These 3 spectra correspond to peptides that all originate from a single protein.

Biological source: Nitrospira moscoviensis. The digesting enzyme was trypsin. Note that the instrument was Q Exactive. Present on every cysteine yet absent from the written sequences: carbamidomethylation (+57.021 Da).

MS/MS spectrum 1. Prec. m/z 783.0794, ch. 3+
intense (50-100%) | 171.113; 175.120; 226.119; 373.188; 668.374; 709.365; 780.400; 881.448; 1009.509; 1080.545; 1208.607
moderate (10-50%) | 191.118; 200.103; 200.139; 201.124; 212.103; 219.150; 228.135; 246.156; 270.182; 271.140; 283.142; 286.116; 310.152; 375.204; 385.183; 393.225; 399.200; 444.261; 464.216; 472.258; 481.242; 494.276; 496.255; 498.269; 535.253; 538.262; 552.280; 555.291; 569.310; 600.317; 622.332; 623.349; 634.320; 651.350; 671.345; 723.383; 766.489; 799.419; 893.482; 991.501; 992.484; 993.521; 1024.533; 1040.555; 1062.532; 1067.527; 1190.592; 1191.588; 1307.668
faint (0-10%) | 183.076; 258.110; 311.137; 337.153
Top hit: AVVGNNLPQFVQAQTASQTFAR
Estimated confidence: 99%
Assigned peaks: y8 at 881.448, y7 at 780.400, y6 at 709.365, internal PQ at 226.119, y10 at 1080.545, y9 at 1009.509, internal PQF at 373.188, y11 at 1208.607, b2 at 171.113, b7 at 668.374, y1 at 175.120, internal PQFV at 472.258, internal NL at 228.135, b7-NH3 at 651.350, y4 at 494.276, y5 at 622.332, b9 at 893.482, y11-NH3 at 1191.588, y2 at 246.156, b6-NH3 at 538.262, y3 at 393.225, y9-NH3 at 992.484, internal PQFVQ at 600.317, internal VGNN at 385.183, b10 at 1040.555, internal QA at 200.103, y11-H2O at 1190.592, y12 at 1307.668, y9-H2O^2+ at 496.255, b6 at 555.291, y9-H2O at 991.501, internal GNN at 286.116, y10-H2O at 1062.532, internal GNNL at 399.200, internal QFV at 375.204, internal NL-CO at 200.139, internal SQTF at 464.216, b3 at 270.182, internal VGN at 271.140

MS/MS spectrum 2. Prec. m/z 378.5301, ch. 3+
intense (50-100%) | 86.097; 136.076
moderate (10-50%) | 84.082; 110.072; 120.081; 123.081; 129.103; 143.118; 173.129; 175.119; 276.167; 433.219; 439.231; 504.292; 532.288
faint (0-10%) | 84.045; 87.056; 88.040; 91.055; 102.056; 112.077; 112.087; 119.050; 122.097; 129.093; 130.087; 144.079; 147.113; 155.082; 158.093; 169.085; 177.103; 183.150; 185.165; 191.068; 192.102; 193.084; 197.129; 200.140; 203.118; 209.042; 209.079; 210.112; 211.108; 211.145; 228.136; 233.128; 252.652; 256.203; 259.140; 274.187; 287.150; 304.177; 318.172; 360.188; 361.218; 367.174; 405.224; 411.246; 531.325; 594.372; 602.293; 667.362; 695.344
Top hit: FREVYYTR
Estimated confidence: 99%
Assigned peaks: immonium Y at 136.076, y1 at 175.119, immonium F at 120.081, y3 at 439.231, y2 at 276.167, a4 at 504.292, b3 at 433.219, b4 at 532.288, immonium E at 102.056, immonium R-NH3 at 112.087, b2-NH3 at 287.150, immonium E-H2O at 84.045, a3 at 405.224, y1-NH3 at 158.093, b2 at 304.177, y4 at 602.293, y2-NH3 at 259.140, b2-NH3^2+ at 144.079

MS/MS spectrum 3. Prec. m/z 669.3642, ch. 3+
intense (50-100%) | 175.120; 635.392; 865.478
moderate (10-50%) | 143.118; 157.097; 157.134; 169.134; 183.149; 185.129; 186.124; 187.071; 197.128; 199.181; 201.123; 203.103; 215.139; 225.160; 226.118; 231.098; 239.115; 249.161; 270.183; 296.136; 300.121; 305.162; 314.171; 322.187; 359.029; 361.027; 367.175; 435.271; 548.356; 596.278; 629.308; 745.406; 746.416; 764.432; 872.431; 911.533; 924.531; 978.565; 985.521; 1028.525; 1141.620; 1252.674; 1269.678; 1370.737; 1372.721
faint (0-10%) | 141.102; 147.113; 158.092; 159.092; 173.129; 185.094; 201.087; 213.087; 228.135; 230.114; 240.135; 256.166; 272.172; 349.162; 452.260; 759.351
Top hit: GVLAGTHTQYLTESLLFR
Estimated confidence: 99%
Assigned peaks: y7 at 865.478, y5 at 635.392, y1 at 175.120, b2 at 157.097, b3 at 270.183, b11 at 1141.620, y3 at 435.271, internal LA at 185.129, y6 at 764.432, y8 at 978.565, y11 at 1370.737, y2 at 322.187, internal LA-CO at 157.134, internal TH at 239.115, y10 at 1269.678, internal LT-H2O at 197.128, y6-H2O at 746.416, y10-NH3 at 1252.674, internal TE at 231.098, internal HTQ at 367.175, y2-NH3 at 305.162, internal GTH at 296.136, internal LT at 215.139, y4 at 548.356, internal SL at 201.123, b10 at 1028.525, y12-H2O^2+ at 745.406, internal TE-CO at 203.103, internal TQ at 230.114, internal SL-CO at 173.129, internal HTQ-H2O at 349.162, y1-NH3 at 158.092, internal TE-H2O at 213.087

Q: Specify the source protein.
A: LPS-assembly protein LptD (NITMOv2_1443, A0A0K2GA99).

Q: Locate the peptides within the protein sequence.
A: GVLAGTHTQYLTESLLFR (300-317), FREVYYTR (444-451), AVVGNNLPQFVQAQTASQTFAR (596-617).

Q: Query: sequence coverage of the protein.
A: They cover 6% of the protein, 48 of its 813 residues.